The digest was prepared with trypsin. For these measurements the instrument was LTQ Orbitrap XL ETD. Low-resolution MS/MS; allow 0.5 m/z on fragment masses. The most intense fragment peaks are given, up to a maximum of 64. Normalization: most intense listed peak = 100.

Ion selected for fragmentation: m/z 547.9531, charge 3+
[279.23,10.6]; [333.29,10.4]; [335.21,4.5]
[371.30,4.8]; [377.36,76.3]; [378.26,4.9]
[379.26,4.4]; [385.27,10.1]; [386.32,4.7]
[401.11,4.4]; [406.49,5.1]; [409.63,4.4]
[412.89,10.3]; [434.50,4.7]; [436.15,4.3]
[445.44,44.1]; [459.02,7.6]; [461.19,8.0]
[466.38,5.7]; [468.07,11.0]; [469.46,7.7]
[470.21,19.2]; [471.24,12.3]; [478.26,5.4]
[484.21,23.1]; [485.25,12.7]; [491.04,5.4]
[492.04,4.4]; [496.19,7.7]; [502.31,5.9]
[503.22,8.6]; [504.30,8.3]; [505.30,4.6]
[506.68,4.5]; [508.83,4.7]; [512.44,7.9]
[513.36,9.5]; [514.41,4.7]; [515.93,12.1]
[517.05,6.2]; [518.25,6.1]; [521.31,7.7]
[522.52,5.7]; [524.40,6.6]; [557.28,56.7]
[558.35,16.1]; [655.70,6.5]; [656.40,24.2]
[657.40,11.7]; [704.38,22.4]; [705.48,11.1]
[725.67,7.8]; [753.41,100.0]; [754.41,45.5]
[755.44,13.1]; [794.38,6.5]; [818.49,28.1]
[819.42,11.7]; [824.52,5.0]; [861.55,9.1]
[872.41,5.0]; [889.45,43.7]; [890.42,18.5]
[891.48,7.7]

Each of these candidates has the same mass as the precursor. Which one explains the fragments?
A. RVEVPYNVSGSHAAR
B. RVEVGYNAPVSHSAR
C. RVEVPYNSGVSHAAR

It is B, RVEVGYNAPVSHSAR. Per candidate, the matched b and y ions number 3 for A, 18 for B and 2 for C.

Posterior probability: 99%
Fragment assignments: 279.23 [y(5)^2], 333.29 [y(3)], 377.36 [y(7)^2], 385.27 [b(3)], 412.89 [y(8)^2], 445.44 [b(8)^2], 470.21 [y(4)], 484.21 [b(4)], 513.36 [a(5)], 557.28 [y(5)], 558.35 [y(5) iso1], 656.40 [y(6)], 657.40 [y(6) iso1], 704.38 [b(6)], 705.48 [b(6) iso1], 753.41 [y(7)], 754.41 [y(7) iso1], 818.49 [b(7)], 819.42 [b(7) iso1], 824.52 [y(8)], 889.45 [b(8)], 890.42 [b(8) iso1]